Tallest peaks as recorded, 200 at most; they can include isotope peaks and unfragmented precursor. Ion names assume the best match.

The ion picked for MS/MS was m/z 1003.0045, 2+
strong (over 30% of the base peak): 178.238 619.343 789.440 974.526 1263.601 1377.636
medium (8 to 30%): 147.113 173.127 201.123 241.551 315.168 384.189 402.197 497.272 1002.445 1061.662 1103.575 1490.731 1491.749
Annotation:
m/z 147.11: y1
m/z 619.34: y6
m/z 789.44: y8
m/z 974.53: y10
m/z 1103.58: y11
m/z 1263.60: y12
m/z 1377.64: y13
m/z 1490.73: y14
m/z 201.12: b2
m/z 315.17: b3
m/z 402.20: b4
m/z 384.19: b4-18
m/z 497.27: b5-18
m/z 173.13: a2
Call: SINSLLNC(cam)EGQGLSSQGLK
ID confidence: 99%
Monoisotopic mass: 2003.9946 Da; Precursor mass error: -0.1 ppm; Explained intensity: 81%; Cleavages seen: 11 of 18; Organism: Trichoplusia ni

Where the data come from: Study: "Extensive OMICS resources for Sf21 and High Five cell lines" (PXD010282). The study's record names Spodoptera frugiperda and Trichoplusia ni. Conditions of this sample: strain: High Five; material: cells; extract: tryptic peptides, high pH reversed-phase prefractionated; method: MaxQuant Andromeda peak list, HCD FTMS. The proteins were cleaved with trypsin. Fragments with a clear isotope pattern were recalculated as singly charged ions.